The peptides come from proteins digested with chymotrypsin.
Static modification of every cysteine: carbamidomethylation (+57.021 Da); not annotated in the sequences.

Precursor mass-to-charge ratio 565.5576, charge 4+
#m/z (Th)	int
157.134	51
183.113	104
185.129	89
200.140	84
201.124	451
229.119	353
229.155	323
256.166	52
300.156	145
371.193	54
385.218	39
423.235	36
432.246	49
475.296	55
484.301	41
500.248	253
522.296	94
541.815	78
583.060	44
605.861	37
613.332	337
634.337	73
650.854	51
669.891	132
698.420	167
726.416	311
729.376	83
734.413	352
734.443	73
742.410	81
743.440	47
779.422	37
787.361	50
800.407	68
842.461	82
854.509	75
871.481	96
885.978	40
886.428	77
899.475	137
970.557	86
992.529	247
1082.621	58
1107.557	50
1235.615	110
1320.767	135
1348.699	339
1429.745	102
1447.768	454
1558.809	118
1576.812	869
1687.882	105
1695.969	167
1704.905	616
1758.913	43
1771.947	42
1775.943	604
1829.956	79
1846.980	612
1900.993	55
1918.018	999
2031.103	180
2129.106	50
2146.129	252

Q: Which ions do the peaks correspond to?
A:
- 157.134: internal IA-CO
- 185.129: internal IA
- 200.140: internal AK
- 201.124: a2+
- 229.119: b2+
- 256.166: internal IAA
- 300.156: internal DIA
- 371.193: internal DIAA
- 432.246: y6++
- 734.443: y5+
- 992.529: y7+
- 1107.557: y8+
- 1235.615: y9+
- 1348.699: y10+
- 1429.745: y11-H2O+
- 1447.768: y11+
- 1558.809: y12-H2O+
- 1576.812: y12+
- 1687.882: y13-NH3+
- 1704.905: y13+
- 1758.913: y14-NH3+
- 1775.943: y14+
- 1829.956: y15-NH3+
- 1846.980: y15+
- 1900.993: y16-NH3+
- 1918.018: y16+
- 2031.103: y17+
- 2129.106: y18-NH3+
- 2146.129: y18+

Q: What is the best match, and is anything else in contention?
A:
#1 IDIAAAKEVLQDEEKRRQF	0.99

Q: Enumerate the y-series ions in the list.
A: y5, y6, y7, y8, y9, y10, y11, y12, y13, y14, y15, y16, y17 and y18.